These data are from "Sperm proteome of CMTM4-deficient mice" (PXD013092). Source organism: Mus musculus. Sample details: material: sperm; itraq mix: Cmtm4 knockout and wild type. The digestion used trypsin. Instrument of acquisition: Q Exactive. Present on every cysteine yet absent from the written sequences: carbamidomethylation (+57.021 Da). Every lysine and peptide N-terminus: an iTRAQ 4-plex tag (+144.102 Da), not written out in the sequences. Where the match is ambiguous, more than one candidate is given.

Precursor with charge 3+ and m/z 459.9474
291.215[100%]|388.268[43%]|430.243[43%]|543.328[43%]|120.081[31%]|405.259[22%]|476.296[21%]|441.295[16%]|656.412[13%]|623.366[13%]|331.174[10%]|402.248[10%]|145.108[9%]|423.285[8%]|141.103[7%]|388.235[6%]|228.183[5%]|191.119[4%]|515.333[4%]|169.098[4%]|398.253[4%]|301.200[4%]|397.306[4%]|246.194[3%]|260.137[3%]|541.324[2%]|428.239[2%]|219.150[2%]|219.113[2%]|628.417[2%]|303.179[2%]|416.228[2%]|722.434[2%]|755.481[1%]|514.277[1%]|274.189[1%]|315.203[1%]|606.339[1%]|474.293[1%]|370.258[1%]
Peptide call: DAVLLVFANK
Chance of being right: 99%
Modified residues: only the fixed ones | Molecular formula: C59[13C]6H108N14[15N]2O16 | Mass error: -4.9 ppm | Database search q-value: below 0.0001 | Order taken from the database: none
What each peak is:
imm. F 120.081
cleaved tag 145.108
FA-CO internal 191.119
FA internal 219.113
b1 260.137
y1-NH3 274.189
y1 291.215
a2 303.179
b2 331.174
y2-NH3 388.235
a3 402.248
y2 405.259
b3 430.243
y3 476.296
a4 515.333
b4 543.328
y4-NH3 606.339
y4 623.366
a5 628.417
b5 656.412
y5 722.434
b6 755.481